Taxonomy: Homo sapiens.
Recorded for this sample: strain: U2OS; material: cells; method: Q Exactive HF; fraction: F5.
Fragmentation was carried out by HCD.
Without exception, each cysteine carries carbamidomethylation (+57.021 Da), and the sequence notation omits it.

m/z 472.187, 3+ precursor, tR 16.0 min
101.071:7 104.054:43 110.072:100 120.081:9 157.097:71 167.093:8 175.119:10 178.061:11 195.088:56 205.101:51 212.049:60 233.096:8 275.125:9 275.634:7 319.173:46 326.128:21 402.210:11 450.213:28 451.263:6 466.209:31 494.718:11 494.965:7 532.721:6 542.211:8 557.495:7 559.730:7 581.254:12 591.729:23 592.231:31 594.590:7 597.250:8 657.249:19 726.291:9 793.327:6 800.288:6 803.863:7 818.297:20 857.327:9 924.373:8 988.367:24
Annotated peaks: 175.119 [y1 +R], 319.173 [y3 +GS], 450.213 [y4 +M], 597.250 [y5 +M[+15.9949]], 726.291 [y6 +E], 857.327 [y7 +M], 988.367 [y8 +M], 591.729 [y10(2+) +GH], 657.249 [y11(2+) +M], 233.096 [b2 +TM], 818.297 [b7], 924.373 [y8-CH4SO], 559.730 [y10-CH4SO(2+)], 800.288 [b7-H2O], 205.101 [a2], 167.093 [int(GH-CO)], 195.088 [int(GH)], 326.128 [int(MGH)], 104.054 [M immonium], 110.072 [H immonium], 592.231 [y10(2+) M+1]
Ranking:
- TMGHMMEM[+15.9949]MGSR (prob. 0.50)
- TMGHMMEMM[+15.9949]GSR (prob. 0.45)
Source protein: Cyclic AMP-responsive element-binding protein 5 (CREB5, Q02930)
Residues: 254-265
Taxon: Homo sapiens